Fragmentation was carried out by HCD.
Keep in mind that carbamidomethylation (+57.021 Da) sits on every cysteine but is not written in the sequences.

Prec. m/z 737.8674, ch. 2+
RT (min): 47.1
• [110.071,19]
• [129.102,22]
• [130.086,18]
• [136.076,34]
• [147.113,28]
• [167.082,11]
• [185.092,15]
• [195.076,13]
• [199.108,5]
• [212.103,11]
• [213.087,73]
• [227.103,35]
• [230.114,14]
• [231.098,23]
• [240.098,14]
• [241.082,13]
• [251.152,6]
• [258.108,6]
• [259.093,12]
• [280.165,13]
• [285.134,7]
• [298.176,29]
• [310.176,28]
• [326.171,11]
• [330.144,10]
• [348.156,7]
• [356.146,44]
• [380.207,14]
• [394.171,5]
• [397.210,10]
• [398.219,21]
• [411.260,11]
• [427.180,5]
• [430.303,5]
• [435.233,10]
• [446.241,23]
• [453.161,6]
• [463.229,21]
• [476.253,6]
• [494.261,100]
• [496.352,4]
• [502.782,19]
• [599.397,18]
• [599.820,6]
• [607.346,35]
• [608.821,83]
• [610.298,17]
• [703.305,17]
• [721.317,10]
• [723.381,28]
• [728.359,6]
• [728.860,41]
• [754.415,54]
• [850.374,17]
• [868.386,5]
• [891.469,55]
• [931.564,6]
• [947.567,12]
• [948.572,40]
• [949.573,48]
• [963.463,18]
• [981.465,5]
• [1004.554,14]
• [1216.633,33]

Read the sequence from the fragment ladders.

Precursor (2+) at m/z 737.8674: neutral mass 1473.720 Da.

y series, C-terminal end first, starting from the mass of water plus a proton (19.018):
y1 147.113: +128.095 = K
y2 310.176: +163.063 = Y
y3 397.210: +87.034 = S
y4 494.261: +97.051 = P
y5 607.346: +113.085 = L/I
y6 754.415: +147.069 = F
y7 891.469: +137.054 = H
y8 1004.554: +113.085 = L/I
y10 1216.633: +212.079 = a gap that fits D + P (order open)
Delta mass, final y ion to intact peptide (MH+): 258.09 = maybe E + E

For the b series, read from the N-terminus and start from a proton (1.007):
b2 259.093: +258.086 = maybe E + E
b3 356.146: +97.053 = P
b ion 721.317: +365.171 = a gap (residues unknown)
b ion 868.386: +147.069 = F
b ion 981.465: +113.079 = L/I

Joining the ladders at b 356.146 and y 1004.554: 115.03 = D

From these steps alone: [258.086 Da]PDLHFLPSYK. L = Leu or Ile.

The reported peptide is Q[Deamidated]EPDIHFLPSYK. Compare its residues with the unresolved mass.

258.086 Da is Q[Deamidated]E, whose residues add up to 258.085.
Whole peptide: calculated 1473.714 Da, measured 1473.720.

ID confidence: firm, 99%
Marked peaks:
m/z 494.261: y4
m/z 608.821: y10++
m/z 213.087: internal-PD
m/z 891.469: y7
m/z 754.415: y6
m/z 356.146: b3
m/z 728.860: precursor-H2O++
m/z 227.103: internal-EP
m/z 607.346: y5
m/z 136.076: imm Y
m/z 1216.633: y10
m/z 298.176: internal-LPS
m/z 723.381: internal-PDIHFL
m/z 310.176: y2
m/z 147.113: y1
m/z 231.098: a2
m/z 446.241: y7++
m/z 129.102: y1-H2O
m/z 398.219: internal-IHF
m/z 463.229: internal-PDIH
m/z 502.782: y8++
m/z 110.071: imm H
m/z 130.086: y1-NH3
m/z 963.463: b8-H2O
m/z 703.305: b6-H2O
m/z 610.298: internal-PDIHF
m/z 850.374: b7-H2O
m/z 185.092: internal-PS
m/z 1004.554: y8
m/z 280.165: internal-LPS-H2O
m/z 241.082: b2-H2O
m/z 259.093: b2
m/z 167.082: internal-PS-H2O
m/z 326.171: internal-PDI
m/z 397.210: y3
m/z 330.144: internal-PSY-H2O
m/z 721.317: b6
m/z 348.156: internal-PSY
m/z 285.134: internal-HF
m/z 453.161: b4-H2O
m/z 476.253: y4-H2O
m/z 251.152: internal-IH
m/z 599.820: y10-H2O++
m/z 868.386: b7
m/z 199.108: internal-EP-CO
m/z 981.465: b8